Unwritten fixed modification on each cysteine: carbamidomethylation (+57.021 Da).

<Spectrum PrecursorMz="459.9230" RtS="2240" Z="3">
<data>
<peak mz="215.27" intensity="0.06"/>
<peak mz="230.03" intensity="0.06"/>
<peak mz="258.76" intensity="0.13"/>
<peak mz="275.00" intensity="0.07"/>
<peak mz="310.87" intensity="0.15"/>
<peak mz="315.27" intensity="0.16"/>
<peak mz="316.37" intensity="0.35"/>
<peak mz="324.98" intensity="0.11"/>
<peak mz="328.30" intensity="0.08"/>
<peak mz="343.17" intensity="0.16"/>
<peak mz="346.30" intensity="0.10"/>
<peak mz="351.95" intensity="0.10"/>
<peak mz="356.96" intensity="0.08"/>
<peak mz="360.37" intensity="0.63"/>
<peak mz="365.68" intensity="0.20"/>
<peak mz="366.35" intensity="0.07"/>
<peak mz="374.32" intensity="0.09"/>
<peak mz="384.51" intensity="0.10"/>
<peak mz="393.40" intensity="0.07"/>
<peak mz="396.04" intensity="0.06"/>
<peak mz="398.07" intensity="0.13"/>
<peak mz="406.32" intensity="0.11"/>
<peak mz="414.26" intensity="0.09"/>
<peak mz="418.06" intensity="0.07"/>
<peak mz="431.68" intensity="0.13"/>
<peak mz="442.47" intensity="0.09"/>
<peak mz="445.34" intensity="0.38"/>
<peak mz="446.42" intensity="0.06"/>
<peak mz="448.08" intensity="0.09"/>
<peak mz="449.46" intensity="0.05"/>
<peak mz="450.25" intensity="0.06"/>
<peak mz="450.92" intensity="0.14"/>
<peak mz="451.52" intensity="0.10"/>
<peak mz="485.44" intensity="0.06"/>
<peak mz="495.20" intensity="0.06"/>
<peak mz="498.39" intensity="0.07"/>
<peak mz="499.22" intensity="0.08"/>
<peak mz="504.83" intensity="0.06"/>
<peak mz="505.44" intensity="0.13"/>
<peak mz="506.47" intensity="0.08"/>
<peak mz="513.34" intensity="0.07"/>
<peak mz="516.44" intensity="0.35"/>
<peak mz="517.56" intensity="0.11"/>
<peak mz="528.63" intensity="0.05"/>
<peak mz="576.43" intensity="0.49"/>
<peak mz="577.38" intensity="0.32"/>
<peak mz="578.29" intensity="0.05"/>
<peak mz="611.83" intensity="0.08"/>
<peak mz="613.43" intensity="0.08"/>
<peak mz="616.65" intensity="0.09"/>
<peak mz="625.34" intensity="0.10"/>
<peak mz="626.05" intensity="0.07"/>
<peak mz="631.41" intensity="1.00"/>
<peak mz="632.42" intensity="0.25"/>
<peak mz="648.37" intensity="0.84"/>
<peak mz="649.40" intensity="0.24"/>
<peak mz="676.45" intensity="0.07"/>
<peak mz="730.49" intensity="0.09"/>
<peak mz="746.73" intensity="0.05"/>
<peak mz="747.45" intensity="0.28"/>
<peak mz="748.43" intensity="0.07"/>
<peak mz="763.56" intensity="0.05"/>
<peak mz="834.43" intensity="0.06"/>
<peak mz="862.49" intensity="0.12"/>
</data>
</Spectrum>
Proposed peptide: ADRYAAVDAVKAK [99%]
Error: +4.3 ppm
Intensity explained: 56%
Backbone bonds with an ion: 8 of 12
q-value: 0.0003
Measured neutral mass: 1376.747 Da
Residues whose order the peaks leave open: A1-D2, Y4-A6, K11-A12
Identified fragments:
- 258.76: y5^2
- 315.27: a3
- 316.37: y6^2
- 324.98: b6^2
- 328.30: y3-H2O
- 343.17: b3
- 346.30: y3
- 374.32: b7^2
- 398.07: y11^3
- 431.68: b8^2
- 445.34: y4
- 446.42: y4 iso1
- 498.39: y5-H2O
- 516.44: y5
- 517.56: y5 iso1
- 613.43: y6-H2O
- 616.65: b12^2
- 631.41: y6
- 632.42: y6 iso1
- 648.37: b6
- 649.40: b6 iso1
- 730.49: y7
- 747.45: b7
- 748.43: b7 iso1
- 862.49: b8

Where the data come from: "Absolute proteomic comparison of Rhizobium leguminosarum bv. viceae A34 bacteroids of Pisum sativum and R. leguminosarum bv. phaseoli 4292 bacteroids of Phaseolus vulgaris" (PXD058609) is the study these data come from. Experimental condition: material: root nodule bacteroids. The protease used was trypsin. The fragmentation method was CID, and the measurements were made on LTQ Orbitrap. MS2 resolution: low (0.5 m/z tolerance).